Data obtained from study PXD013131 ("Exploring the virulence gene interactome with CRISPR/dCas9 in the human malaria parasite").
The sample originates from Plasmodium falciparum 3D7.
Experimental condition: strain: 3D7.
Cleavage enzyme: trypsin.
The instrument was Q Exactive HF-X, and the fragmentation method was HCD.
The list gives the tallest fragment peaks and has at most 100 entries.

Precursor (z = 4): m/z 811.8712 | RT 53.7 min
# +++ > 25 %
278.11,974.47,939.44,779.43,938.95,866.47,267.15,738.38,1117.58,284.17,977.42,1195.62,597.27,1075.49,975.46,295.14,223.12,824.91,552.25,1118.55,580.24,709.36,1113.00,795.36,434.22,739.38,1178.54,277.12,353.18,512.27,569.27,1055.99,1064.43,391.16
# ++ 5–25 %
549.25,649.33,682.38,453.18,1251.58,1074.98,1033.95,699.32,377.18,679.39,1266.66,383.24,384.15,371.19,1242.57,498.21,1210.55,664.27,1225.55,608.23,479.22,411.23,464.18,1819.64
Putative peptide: GYYNVFFENYANDTESNVHNKPEEVHK [99%]
Elemental formula: C145H202N38O48; Matched intensity: 40%; Bonds covered: 14 of 26; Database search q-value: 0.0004; Organism: Plasmodium falciparum; Measured neutral mass: 3243.456 Da; Order taken from the database: G1-Y3, F6-E8, N12-E15, S16-V18, H19-N20, P22-E23, H26-K27
Assignments: {"267.15": "y2-NH3", "284.17": "y2", "377.18": "int(YNV)", "383.24": "y3", "384.15": "b3", "391.16": "int(FEN)", "498.21": "b4", "512.27": "y4", "569.27": "a5", "580.24": "b5-NH3", "597.27": "b5", "709.36": "y12++", "738.38": "y6", "866.47": "y7", "938.95": "y16++", "974.47": "y17++", "1055.99": "y18++", "1113.00": "y19++", "1117.58": "y9", "1242.57": "y21-NH3++"}